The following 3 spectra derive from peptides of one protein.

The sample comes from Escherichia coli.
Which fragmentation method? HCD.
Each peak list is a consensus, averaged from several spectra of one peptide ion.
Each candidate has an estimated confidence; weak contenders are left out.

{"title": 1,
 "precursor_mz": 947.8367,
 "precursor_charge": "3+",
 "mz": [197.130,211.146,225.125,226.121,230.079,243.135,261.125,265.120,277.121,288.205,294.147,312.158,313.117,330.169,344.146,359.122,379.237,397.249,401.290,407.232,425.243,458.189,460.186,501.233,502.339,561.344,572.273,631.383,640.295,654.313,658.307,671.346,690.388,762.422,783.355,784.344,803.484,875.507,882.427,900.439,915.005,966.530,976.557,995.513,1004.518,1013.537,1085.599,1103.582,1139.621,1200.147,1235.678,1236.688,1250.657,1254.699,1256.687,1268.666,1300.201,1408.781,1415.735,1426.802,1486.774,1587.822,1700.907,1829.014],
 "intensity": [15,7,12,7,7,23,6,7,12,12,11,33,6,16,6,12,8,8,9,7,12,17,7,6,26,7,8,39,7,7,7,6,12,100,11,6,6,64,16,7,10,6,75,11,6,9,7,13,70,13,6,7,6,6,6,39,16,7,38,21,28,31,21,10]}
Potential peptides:
1. ELSINDEVIKLTAFEYTIMETLIR (prob. 99%)
Explained peaks: 225.13 b2-H2O, 230.08 int ND, 243.14 b2, 265.12 int YT, 277.12 int FE, 288.21 y2, 312.16 b3-H2O, 330.17 b3, 344.15 int DEV, 359.12 int NDE, 401.29 y3, 425.24 b4-H2O, 458.19 int NDEV, 502.34 y4, 631.38 y5, 654.31 b6-H2O, 762.42 y6, 783.36 b7-H2O, 784.34 b7-NH3, 875.51 y7, 882.43 b8-H2O, 900.44 b8, 915.01 y15(2+), 976.56 y8, 995.51 b9-H2O, 1085.60 y18(2+), 1139.62 y9, 1200.15 y20(2+), 1236.69 b11-H2O, 1250.66 y10-H2O, 1254.70 b11, 1256.69 y21(2+), 1268.67 y10, 1300.20 y22(2+), 1408.78 b13-H2O, 1415.74 y11, 1426.80 b13, 1486.77 y12, 1587.82 y13, 1700.91 y14, 1829.01 y15

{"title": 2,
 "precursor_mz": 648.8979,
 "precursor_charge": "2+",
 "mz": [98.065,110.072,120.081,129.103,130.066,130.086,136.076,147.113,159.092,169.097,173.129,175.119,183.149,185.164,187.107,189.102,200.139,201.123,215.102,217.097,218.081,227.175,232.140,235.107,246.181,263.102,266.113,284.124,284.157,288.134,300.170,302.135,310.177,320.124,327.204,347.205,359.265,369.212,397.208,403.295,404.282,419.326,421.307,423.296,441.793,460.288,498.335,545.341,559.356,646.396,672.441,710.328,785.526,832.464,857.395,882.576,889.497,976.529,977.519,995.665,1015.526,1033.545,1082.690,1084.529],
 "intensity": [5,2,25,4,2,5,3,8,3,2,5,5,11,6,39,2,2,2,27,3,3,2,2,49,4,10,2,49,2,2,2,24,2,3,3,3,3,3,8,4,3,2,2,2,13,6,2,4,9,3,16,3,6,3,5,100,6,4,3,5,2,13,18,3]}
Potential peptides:
1. DVSLPILVLTAR (prob. 99%)
Explained peaks: 173.13 int SL-CO, 175.12 y1, 187.11 a2, 201.12 int SL, 215.10 b2, 227.18 int IL, 284.12 b3-H2O, 302.14 b3, 347.21 y3, 397.21 b4-H2O, 423.30 int PILV, 441.79 y8(2+), 460.29 y4, 498.34 y9(2+), 559.36 y5, 672.44 y6, 785.53 y7, 882.58 y8, 995.67 y9, 1082.69 y10

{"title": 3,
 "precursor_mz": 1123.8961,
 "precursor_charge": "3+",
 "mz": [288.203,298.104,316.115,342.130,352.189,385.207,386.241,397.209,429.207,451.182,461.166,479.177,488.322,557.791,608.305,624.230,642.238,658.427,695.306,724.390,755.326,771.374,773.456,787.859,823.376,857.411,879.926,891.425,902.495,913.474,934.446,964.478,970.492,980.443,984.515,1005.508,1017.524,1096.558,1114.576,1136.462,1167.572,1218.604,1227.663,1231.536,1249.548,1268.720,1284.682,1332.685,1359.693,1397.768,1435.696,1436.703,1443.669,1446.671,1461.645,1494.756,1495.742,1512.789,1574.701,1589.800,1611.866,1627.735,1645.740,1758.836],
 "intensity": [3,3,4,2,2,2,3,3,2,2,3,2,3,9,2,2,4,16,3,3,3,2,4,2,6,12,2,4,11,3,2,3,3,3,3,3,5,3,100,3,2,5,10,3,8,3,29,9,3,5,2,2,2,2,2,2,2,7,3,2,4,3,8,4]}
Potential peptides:
1. EADYYLN[Deamidated]EHIPDIAIVDLGLPDEDGLSLIR (prob. 99%)
Explained peaks: 288.20 y2, 298.10 b3-H2O, 316.12 b3, 342.13 int PDE, 385.21 int VDLG, 397.21 int PDIA, 451.18 a4, 461.17 b4-H2O, 479.18 b4, 488.32 y4, 557.79 y10(2+), 624.23 b5-H2O, 642.24 b5, 658.43 y6, 755.33 b6, 773.46 y7, 787.86 b13(2+), 823.38 b14(2+), 879.93 b15(2+), 902.50 y8, 1017.52 y9, 1096.56 y10-H2O, 1114.58 y10, 1136.46 b9, 1227.66 y11, 1231.54 b10-H2O, 1249.55 b10, 1284.68 y12, 1397.77 y13, 1512.79 y14, 1574.70 b13, 1611.87 y15, 1627.74 b14-H2O, 1645.74 b14, 1758.84 b15

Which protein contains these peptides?
Transcriptional regulatory protein PhoP (phoP, P23836).

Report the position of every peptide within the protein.
EADYYLNEHIPDIAIVDLGLPDEDGLSLIR (35-64), DVSLPILVLTAR (70-81), ELSINDEVIKLTAFEYTIMETLIR (140-163).

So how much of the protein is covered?
Of the 223 residues in the protein, the peptides cover 66, or 30%.